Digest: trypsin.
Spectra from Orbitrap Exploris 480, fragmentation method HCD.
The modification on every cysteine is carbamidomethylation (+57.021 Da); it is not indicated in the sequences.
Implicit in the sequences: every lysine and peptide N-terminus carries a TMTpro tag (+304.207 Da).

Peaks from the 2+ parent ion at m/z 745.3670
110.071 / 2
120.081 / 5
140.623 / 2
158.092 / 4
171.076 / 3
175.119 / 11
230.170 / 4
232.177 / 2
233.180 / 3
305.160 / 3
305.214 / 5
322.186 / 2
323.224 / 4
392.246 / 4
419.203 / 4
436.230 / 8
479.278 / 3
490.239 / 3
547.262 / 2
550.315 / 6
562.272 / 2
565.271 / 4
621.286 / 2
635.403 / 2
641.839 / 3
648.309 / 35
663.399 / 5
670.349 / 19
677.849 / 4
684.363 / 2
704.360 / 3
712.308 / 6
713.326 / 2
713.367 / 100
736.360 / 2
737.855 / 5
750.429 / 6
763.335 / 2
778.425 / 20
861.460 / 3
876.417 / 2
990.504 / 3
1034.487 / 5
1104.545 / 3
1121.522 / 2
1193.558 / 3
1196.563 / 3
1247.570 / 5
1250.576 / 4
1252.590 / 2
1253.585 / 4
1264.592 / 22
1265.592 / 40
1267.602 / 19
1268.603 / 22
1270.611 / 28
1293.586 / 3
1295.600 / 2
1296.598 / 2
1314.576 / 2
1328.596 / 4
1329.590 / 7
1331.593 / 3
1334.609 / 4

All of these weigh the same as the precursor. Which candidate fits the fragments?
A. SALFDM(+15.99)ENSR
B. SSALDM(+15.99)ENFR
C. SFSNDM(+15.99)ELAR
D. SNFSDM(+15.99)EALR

B. b and y ions matched in the spectrum: 2 for A, 10 for B, 2 for C and 2 for D.

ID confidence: firm, 99%
Peak identities:
120.081	imm F
158.092	y1-NH3
175.119	y1
305.160	y2-NH3
305.214	whole tag
322.186	y2
392.246	b1
419.203	y3-NH3
436.230	y3
479.278	b2
547.262	y4-H2O
550.315	b3
565.271	y4
635.403	a4
648.309	y5-CH4SO
663.399	b4
712.308	y5
713.367	prec-CH4SO^2
736.360	prec-H2O^2
750.429	a5
763.335	y6-CH4SO
778.425	b5
861.460	b6-CH4SO
876.417	y7-CH4SO
990.504	b7-CH4SO
1034.487	y9-CH4SO
1104.545	b8-CH4SO